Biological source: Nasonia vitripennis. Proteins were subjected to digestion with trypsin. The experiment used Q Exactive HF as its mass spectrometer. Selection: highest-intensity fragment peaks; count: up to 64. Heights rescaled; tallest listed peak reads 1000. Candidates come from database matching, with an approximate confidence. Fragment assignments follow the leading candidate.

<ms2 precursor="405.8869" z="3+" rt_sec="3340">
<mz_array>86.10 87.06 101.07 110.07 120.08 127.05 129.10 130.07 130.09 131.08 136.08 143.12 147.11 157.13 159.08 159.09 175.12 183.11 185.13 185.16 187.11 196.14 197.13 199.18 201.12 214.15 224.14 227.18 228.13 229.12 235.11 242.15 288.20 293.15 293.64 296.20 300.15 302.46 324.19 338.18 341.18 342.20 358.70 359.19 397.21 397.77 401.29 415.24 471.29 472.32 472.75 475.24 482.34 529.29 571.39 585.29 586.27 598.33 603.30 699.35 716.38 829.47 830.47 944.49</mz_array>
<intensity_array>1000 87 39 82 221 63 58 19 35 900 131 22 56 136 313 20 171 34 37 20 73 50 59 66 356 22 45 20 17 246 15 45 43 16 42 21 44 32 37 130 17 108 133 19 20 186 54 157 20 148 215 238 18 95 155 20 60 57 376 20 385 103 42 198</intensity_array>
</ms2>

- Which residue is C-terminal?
  R = arginine.

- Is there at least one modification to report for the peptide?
  Nope.

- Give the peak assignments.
  175.12 y1 +R, 338.18 y2 +Y, 475.24 y3 +H, 603.30 y4 +Q, 716.38 y5 +L, 358.70 y5 2+, 829.47 y6 +I, 415.24 y6 2+, 944.49 y7 +D, 472.75 y7 2+, 529.29 y8 2+ +I, 159.08 b2 +SA, 585.29 y4-H2O, 586.27 y4-NH3, 293.64 y4-NH3 2+, 699.35 y5-NH3, 131.08 a2, 157.13 internal-AI-CO, 185.13 internal-AI, 199.18 internal-IL-CO, 201.12 internal-ID-CO, 214.15 internal-LQ-CO, 227.18 internal-IL, 229.12 internal-ID, 242.15 internal-LQ, 300.15 internal-AID, 342.20 internal-IDI, 86.10 imm. L/I, 101.07 imm. Q, 110.07 imm. H, 136.08 imm. Y

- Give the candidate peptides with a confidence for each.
  1. SAIDILQHYR (confidence 0.99)